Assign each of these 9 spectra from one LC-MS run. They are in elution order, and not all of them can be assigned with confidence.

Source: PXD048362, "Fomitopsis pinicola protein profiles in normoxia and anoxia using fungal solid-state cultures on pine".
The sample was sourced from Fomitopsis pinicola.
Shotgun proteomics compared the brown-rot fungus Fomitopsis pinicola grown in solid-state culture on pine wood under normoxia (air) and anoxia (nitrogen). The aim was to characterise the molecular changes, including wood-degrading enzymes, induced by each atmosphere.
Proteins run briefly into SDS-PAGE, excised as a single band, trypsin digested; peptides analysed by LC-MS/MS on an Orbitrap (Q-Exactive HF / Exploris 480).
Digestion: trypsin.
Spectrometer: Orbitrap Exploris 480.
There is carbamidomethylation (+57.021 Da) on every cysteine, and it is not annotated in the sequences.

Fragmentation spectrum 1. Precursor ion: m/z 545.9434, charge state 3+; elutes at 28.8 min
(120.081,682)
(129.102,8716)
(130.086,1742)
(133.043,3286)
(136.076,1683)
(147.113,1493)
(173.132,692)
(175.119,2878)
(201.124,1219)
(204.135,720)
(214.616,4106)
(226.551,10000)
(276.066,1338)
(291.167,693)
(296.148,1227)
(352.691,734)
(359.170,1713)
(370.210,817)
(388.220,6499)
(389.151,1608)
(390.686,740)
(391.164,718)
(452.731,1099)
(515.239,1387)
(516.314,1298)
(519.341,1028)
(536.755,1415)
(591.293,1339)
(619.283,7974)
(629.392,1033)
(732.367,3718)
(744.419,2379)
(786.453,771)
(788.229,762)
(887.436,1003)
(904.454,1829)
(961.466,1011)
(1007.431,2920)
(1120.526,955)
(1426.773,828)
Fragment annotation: y1-H2O (129.102), y1-NH3 (130.086), imm C(cam) (133.043), imm Y (136.076), y1 (147.113), y2 (204.135), CD internal (276.066), y3 (291.167), b3 (359.170), y4-H2O (370.210), y4 (388.220), LCD internal (389.151), y8++ (452.731), y5 (516.314), a5 (591.293), b5 (619.283), y6 (629.392), b6 (732.367), y7 (744.419), y8-NH3 (887.436), y8 (904.454), b8 (1007.431), b9 (1120.526)
Matches: {"DRSPYLCDLKPSGK": "very high, 99%"}

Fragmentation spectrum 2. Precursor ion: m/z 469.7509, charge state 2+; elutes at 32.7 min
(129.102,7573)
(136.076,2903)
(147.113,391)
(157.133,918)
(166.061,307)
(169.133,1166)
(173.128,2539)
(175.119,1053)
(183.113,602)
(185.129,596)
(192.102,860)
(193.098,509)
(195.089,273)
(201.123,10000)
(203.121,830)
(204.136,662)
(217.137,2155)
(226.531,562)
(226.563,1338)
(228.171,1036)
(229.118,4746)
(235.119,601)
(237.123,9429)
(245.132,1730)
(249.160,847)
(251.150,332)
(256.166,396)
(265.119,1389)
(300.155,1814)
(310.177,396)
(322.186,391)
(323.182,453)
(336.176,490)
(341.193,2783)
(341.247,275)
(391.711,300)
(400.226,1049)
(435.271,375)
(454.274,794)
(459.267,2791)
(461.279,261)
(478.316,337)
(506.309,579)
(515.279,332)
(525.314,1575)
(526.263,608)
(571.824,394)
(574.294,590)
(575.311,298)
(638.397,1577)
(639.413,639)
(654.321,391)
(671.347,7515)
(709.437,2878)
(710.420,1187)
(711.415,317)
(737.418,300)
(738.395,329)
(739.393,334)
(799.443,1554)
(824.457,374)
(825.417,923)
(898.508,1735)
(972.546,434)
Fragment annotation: imm Y (136.076), y1 (175.119), a2 (201.123), b2 (229.118), b3 (300.155), y4 (526.263), y7 (825.417)
Matches: {"LDALYSTR": "high, 95%"}
Looks chimeric with: DLALAIHGK (2+, m/z 469.28): y1 (147.113), y2 (204.136), y3 (341.193), y4 (454.274), y5 (525.314), y6 (638.397), y7 (709.437)

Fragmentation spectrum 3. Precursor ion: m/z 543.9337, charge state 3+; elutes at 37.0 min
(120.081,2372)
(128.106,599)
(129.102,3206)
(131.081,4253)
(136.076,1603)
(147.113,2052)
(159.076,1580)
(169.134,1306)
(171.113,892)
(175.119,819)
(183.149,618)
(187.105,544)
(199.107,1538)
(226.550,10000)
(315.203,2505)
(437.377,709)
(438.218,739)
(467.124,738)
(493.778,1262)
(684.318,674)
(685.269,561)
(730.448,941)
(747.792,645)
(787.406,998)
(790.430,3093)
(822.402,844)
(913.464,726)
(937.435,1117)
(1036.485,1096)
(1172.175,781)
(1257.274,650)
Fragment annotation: imm F (120.081), y1-H2O (129.102), a2 (131.081), y1 (147.113), b2 (159.076), y3 (315.203), y8 (822.402), y9 (937.435), y10 (1036.485)
Matches: {"SANLAHVDGSFTDPAK": "high, 90%"}

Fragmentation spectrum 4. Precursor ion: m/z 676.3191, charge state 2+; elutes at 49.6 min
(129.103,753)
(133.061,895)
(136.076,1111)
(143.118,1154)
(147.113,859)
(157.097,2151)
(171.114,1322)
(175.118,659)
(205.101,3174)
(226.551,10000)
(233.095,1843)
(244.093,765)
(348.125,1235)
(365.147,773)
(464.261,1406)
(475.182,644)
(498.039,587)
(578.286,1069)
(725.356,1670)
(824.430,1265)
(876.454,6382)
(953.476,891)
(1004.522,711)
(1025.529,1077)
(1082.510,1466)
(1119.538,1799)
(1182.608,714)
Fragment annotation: y1 (175.118), a2 (205.101), b2 (233.095), b3 (348.125), y4 (464.261), y8 (876.454), y9 (1004.522), y10 (1119.538)
Matches: {"TMDQPTVDAFAR": "high, 90%"}

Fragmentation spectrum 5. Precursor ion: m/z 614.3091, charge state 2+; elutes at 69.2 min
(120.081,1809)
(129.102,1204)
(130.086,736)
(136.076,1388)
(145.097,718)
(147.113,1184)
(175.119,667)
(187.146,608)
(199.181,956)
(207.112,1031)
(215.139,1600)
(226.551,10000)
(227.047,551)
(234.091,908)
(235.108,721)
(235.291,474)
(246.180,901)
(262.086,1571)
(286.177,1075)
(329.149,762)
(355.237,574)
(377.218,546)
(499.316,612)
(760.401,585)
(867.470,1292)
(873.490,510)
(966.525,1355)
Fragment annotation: imm F (120.081), y1-H2O (129.102), y1-NH3 (130.086), y1 (147.113), a2 (234.091), y2 (246.180), b2 (262.086), y3 (377.218), y7 (867.470), y8 (966.525)
Matches: {"TCVETLFMVK": "very high, 99%"}

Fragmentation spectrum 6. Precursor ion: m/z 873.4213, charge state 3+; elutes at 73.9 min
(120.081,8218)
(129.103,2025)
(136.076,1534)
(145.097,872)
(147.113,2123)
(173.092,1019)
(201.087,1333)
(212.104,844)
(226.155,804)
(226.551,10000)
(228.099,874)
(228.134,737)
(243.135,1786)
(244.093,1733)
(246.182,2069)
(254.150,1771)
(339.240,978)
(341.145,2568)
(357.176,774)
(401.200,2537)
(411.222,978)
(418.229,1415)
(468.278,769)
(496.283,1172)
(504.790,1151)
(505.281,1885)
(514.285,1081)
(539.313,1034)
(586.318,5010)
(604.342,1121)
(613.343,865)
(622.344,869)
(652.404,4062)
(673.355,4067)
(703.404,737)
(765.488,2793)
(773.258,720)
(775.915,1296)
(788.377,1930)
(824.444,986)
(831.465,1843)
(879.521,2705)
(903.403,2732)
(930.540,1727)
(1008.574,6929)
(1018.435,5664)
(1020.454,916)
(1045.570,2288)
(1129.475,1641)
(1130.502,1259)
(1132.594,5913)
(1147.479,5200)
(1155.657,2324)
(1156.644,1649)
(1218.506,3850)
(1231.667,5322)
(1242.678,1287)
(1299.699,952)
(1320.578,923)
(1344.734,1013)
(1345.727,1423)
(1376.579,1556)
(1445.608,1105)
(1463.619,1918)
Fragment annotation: imm F (120.081), y1-H2O (129.103), TA-CO internal (145.097), y1 (147.113), TA internal (173.092), EA internal (201.087), b2 (226.155), LN internal (228.134), IE internal (243.135), NE internal (244.093), y2 (246.182), b3 (339.240), PAGD internal (341.145), LNE internal (357.176), y4-NH3 (401.200), PIEA internal (411.222), y4 (418.229), b4 (468.278), b9-NH3++ (496.283), b9++ (504.790), b5 (539.313), y6 (586.318), b6 (652.404), y7 (673.355), b7 (765.488), y8 (788.377), b8 (879.521), y9 (903.403), b9 (1008.574), y10 (1018.435), y11-H2O (1129.475), y11 (1147.479), b10 (1155.657), y12 (1218.506), b11 (1242.678), b12 (1299.699), y14 (1376.579), y15-H2O (1445.608), y15 (1463.619)
Matches: {"KPIEAILNEFSGTAEDDDSPAGDVK": "very high, 99%"}
Looks chimeric with: GTIEIVSDVQVVTAGTR (2+, m/z 872.98): b5 (514.285), y6 (604.342), y8 (831.465), y9 (930.540), y10 (1045.570), y11 (1132.594), y12 (1231.667)

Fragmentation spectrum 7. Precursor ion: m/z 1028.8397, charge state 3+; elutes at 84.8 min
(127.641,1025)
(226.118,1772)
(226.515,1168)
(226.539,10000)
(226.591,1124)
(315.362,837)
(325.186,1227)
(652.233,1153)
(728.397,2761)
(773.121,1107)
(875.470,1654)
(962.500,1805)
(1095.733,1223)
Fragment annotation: PQV internal (325.186), y6 (728.397), y7 (875.470), y8 (962.500)
Matches: {"ILPQVCVGQGYGMTETSTTVSFPQIDQK": "low, 60%", "other": "low, 40%"}

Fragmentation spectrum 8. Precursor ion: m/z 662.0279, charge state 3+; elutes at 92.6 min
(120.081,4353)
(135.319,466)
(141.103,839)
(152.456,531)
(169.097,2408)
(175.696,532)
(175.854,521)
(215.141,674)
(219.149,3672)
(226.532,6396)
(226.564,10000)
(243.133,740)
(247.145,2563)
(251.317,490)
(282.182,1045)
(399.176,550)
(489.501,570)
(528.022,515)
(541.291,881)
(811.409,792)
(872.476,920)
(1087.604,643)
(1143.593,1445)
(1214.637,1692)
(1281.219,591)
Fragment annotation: imm F (120.081), a2 (219.149), b2 (247.145), PAI internal (282.182), y4 (541.291), y7 (872.476), y10 (1143.593), y11 (1214.637)
Matches: {"FVLEPAIAGDVAFIHAWK": "high, 90%"}

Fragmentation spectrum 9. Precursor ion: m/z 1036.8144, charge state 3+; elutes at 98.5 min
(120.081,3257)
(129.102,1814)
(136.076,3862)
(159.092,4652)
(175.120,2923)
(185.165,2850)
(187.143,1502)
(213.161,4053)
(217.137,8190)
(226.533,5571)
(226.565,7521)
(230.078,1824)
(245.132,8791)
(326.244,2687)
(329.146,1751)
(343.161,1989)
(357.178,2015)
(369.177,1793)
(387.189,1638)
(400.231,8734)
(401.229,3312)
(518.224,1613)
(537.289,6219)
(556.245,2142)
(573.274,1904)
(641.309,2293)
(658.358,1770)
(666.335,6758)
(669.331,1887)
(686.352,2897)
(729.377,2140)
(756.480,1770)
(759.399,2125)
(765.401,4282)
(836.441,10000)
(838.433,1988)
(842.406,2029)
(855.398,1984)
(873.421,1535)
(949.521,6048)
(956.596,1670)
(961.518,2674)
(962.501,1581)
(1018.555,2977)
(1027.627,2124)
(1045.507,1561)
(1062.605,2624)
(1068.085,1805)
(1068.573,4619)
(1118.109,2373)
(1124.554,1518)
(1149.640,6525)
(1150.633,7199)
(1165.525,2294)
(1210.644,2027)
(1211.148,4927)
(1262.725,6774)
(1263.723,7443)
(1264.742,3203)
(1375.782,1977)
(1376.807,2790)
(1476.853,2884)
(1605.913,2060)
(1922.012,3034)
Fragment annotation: imm F (120.081), imm Y (136.076), y1 (175.120), b3 (357.178), y8-NH3 (873.421), y10 (1165.525)
Matches: {"IQDYLVEITDGGLDYTFDCTGNVNVMR": "low, 60%", "other": "low, 40%"}